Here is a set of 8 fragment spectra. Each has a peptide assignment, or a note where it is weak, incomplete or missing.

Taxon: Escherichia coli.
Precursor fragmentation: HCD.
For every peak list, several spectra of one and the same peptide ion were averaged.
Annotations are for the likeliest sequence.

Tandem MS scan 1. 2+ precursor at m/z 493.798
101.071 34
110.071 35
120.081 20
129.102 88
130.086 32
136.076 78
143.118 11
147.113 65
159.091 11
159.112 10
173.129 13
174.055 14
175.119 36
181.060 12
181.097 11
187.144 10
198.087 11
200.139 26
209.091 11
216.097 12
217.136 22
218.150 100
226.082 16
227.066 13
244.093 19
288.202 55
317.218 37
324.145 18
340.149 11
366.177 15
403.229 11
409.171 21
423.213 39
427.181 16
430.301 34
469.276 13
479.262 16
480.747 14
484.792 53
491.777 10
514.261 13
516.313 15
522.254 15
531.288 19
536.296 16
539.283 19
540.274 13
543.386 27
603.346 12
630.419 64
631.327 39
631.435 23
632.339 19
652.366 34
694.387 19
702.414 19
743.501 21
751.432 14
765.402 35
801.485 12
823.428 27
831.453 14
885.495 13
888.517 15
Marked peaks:
147.113: y1 +K
218.150: y2 +A
317.218: y3 +V
430.301: y4 +L
543.386: y5 +L
630.419: y6 +S
743.501: y7 +L
244.093: b2 +QD
129.102: y1-H2O
130.086: y1-NH3
200.139: y2-H2O
226.082: b2-H2O
227.066: b2-NH3
340.149: b3-NH3
427.181: b4-NH3
539.283: b5-H2O
652.366: b6-H2O
751.432: b7-H2O
101.071: a1
216.097: a2
484.792: parent-H2O++
Candidates, best first:
- QDLSLLVAK (confidence 0.99)
Molecular formula: C44H79N11O14
Matched intensity: 46%
Species: Escherichia coli
Residues the ladder does not order: Q1-D2

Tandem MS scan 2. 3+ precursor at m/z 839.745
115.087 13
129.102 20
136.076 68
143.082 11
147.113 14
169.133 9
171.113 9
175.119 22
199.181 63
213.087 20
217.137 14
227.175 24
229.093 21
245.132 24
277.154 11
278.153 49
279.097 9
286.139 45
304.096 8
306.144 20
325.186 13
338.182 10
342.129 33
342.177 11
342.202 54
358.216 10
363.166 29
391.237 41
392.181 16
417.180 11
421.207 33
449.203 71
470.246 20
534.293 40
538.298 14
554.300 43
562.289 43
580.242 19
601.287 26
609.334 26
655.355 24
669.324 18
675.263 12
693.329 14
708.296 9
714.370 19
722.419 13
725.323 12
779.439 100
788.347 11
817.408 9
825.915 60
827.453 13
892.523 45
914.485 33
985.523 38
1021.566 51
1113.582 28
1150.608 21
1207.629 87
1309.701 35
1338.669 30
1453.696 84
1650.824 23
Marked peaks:
175.119: y1 +R
470.246: y4 +GTH
601.287: y5 +M
714.370: y6 +I
827.453: y7 +L
914.485: y8 +S
985.523: y9 +A
1113.582: y10 +Q
1309.701: y12 +PV
655.355: y12++
1650.824: y15 +PDE
825.915: y15++
143.082: b1 +[+43.0058]-V
306.144: b2 +Y
363.166: b3 +G
817.408: y15-NH3++
115.087: a1
325.186: NIP internal
342.129: PDE internal
342.177: NNI internal
358.216: LIM internal
136.076: immonium Y
Candidates, best first:
- [+43.0058]-VYGYNNIPDEPVQASLIMGTHR (confidence 0.99)
Molecular formula: C110H169N31O35S
Matched intensity: 31%
Species: Escherichia coli
Residues the ladder does not order: Y4-I7, P8-E10, P11-V12, G19-H21

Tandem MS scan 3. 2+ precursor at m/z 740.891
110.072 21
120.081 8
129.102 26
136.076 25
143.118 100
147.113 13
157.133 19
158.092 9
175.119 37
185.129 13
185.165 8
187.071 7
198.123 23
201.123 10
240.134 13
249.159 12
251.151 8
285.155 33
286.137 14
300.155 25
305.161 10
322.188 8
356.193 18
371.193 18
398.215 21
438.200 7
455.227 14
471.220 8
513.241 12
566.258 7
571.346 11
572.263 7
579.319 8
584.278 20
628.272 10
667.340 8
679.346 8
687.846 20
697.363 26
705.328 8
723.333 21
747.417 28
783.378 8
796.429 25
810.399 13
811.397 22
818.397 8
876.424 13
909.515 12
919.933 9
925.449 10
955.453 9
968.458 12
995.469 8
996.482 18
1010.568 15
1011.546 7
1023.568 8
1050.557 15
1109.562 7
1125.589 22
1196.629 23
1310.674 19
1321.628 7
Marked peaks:
147.113: y1 +K
398.215: y3 +HN
513.241: y4 +D
584.278: y5 +A
697.363: y6 +I
796.429: y7 +V
909.515: y8 +L
1010.568: y9 +T
1125.589: y10 +D
1196.629: y11 +A
1310.674: y12 +N
285.155: b2 +[+57.0215]-LN
356.193: b3 +A
471.220: b4 +D
572.263: b5 +T
129.102: y1-H2O
679.346: y6-H2O
667.340: b6-H2O
143.118: a1
157.133: IA-CO internal
185.129: IA internal
187.071: AD internal
300.155: IAD internal
110.072: immonium H
Candidates, best first:
- [+57.0215]-LNADTLVIADHNK (confidence 0.99)
Molecular formula: C63H105N19O22
Matched intensity: 50%
Species: Escherichia coli
Residues the ladder does not order: H11-N12

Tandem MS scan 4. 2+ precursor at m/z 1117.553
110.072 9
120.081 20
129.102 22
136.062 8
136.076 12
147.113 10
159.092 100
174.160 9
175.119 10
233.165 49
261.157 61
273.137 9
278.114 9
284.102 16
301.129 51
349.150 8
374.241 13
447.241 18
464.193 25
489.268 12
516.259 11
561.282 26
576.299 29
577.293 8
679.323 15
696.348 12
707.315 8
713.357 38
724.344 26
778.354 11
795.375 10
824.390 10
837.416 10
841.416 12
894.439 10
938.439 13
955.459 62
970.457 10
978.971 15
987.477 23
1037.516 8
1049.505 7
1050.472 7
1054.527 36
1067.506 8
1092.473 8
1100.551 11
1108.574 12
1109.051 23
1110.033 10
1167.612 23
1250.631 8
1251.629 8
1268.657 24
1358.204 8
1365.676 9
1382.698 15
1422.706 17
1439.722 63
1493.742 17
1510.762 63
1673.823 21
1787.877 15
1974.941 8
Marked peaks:
147.113: y1 +K
374.241: y3 +IN
489.268: y4 +D
576.299: y5 +S
713.357: y6 +H
841.416: y7 +Q
955.459: y8 +N
1054.527: y9 +V
1167.612: y10 +L
1268.657: y11 +T
1382.698: y12 +N
1439.722: y13 +G
1510.762: y14 +A
1673.823: y15 +Y
837.416: y15++
1787.877: y16 +N
894.439: y16++
261.157: b2 +FI
447.241: b3 +W
561.282: b4 +N
724.344: b5 +Y
795.375: b6 +A
987.477: b17++
129.102: y1-H2O
824.390: y7-NH3
938.439: y8-NH3
1251.629: y11-NH3
1365.676: y12-NH3
1422.706: y13-NH3
1493.742: y14-NH3
707.315: b5-NH3
778.354: b6-NH3
1050.472: b9-NH3
978.971: b17-NH3++
233.165: a2
696.348: a5
273.137: WN-CO internal
278.114: NY internal
301.129: WN internal
349.150: NYA internal
464.193: WNY internal
110.072: immonium H
120.081: immonium F
136.076: immonium Y
159.092: immonium W
577.293: y5 M+1
Candidates, best first:
- FIWNYAGNTLVNQHSDINK (confidence 0.99)
Molecular formula: C101H148N28O30
Matched intensity: 85%
Species: Escherichia coli
Residues the ladder does not order: F1-I2

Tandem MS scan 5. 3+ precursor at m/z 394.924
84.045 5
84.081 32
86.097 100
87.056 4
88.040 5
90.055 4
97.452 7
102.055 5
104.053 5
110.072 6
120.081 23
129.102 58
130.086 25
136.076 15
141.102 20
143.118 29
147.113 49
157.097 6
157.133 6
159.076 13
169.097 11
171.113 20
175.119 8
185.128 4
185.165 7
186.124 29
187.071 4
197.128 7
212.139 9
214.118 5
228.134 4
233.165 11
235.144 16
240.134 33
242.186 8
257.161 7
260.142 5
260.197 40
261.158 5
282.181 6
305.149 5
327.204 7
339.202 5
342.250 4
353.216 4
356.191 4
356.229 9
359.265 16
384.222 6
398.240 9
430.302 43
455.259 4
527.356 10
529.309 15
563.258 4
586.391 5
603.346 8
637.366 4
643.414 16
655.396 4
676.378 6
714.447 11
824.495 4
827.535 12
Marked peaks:
147.113: y1 +K
260.197: y2 +I
359.265: y3 +V
430.302: y4 +A
586.391: y6 +GV
643.414: y7 +G
714.447: y8 +A
827.535: y9 +L
157.097: b1 +[+57.0215]-V
228.134: b2 +A
356.229: b3 +K
824.495: b9
130.086: y1-NH3
242.186: y2-H2O
339.202: b3-NH3
637.366: b7-NH3
129.102: a1
143.118: VA-CO internal
157.133: LA-CO internal
171.113: VA internal
185.128: LA internal
214.118: GGV internal
327.204: GVAV internal
84.081: immonium K-NH3
86.097: immonium L/I
Candidates, best first:
- [+57.0215]-VAKLAGGVAVIK (confidence 0.80)
- VAK[+57.0215]LAGGVAVIK (confidence 0.20)
Too few site-determining ions to place the modification firmly.
Species: Escherichia coli

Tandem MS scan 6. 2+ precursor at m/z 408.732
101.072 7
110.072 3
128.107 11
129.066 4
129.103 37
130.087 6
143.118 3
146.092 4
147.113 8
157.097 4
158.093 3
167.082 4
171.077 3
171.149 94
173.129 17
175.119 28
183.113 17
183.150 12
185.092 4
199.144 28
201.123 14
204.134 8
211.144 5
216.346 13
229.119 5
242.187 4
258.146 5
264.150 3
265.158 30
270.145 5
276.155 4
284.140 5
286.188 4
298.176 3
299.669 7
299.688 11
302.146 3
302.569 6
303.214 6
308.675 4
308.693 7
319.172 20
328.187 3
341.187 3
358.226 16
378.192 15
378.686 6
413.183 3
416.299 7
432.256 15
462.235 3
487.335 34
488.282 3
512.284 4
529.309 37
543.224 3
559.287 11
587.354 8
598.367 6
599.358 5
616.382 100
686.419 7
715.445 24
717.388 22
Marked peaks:
175.119: y1 +R
303.214: y2 +K
416.299: y3 +L
487.335: y4 +A
616.382: y5 +E
308.693: y5++
158.093: y1-NH3
286.188: y2-NH3
598.367: y5-H2O
299.688: y5-H2O++
Candidates, best first:
- EAEALKR (confidence 0.95)
Molecular formula: C34H61N11O12
Matched intensity: 26%
Residues the ladder does not order: E1-A2
Likely interfering peptide: VTSPISGR, charge 2, m/z 408.73; its peaks: b2 201.123, y3 319.172, y4 432.256, y5 529.309, y7 717.388

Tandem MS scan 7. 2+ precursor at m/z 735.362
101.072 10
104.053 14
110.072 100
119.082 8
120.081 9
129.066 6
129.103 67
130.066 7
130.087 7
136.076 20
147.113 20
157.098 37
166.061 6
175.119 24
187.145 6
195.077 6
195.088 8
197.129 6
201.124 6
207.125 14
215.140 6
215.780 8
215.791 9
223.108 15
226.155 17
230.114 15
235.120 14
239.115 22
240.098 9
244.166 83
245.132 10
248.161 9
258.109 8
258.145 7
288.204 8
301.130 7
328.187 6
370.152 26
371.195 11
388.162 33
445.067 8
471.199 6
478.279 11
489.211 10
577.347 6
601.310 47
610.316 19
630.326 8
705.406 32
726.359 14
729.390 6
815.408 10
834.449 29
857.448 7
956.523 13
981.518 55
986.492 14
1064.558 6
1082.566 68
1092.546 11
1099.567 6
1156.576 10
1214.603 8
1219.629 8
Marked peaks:
175.119: y1 +R
288.204: y2 +L
577.347: y5 +AAF
705.406: y7 +GA
834.449: y8 +E
981.518: y9 +F
1082.566: y10 +T
1219.629: y11 +H
610.316: y11++
388.162: b3 +SYH
489.211: b4 +T
1064.558: y10-H2O
601.310: y11-H2O++
370.152: b3-H2O
471.199: b4-H2O
223.108: a2
726.359: parent-H2O++
101.072: GA-CO internal
129.066: GA internal
239.115: HT internal
240.098: EGA-H2O internal
258.109: EGA internal
301.130: YH internal
110.072: immonium H
120.081: immonium F
136.076: immonium Y
Candidates, best first:
- SYHTFEGAAAFLR (confidence 0.99)
Molecular formula: C68H96N18O19
Matched intensity: 54%
Species: Escherichia coli
Residues the ladder does not order: S1-Y2, G7-A8, A9-F11

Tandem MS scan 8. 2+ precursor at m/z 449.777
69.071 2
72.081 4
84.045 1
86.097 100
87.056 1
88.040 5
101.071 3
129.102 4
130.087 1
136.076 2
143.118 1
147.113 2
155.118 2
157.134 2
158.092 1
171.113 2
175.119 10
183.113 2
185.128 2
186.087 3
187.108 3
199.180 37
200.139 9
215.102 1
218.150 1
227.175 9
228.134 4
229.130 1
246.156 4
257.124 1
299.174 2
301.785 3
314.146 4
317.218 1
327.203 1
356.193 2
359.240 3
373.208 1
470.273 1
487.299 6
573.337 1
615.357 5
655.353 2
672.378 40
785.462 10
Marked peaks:
175.119: y1 +R
246.156: y2 +A
359.240: y3 +I
487.299: y4 +Q
615.357: y5 +Q
672.378: y6 +G
785.462: y7 +L
227.175: b2 +IL
158.092: y1-NH3
229.130: y2-NH3
470.273: y4-NH3
655.353: y6-NH3
199.180: a2
143.118: LG-CO internal
157.134: IA-CO internal
171.113: LG internal
185.128: IA internal
186.087: GQ internal
257.124: QQ internal
299.174: LGQ internal
314.146: GQQ internal
84.045: immonium Q-NH3
86.097: immonium L/I
101.071: immonium Q
Candidates, best first:
- ILGQQIAR (confidence 0.99)
Molecular formula: C39H71N13O11
Matched intensity: 83%
Species: Escherichia coli
Residues the ladder does not order: none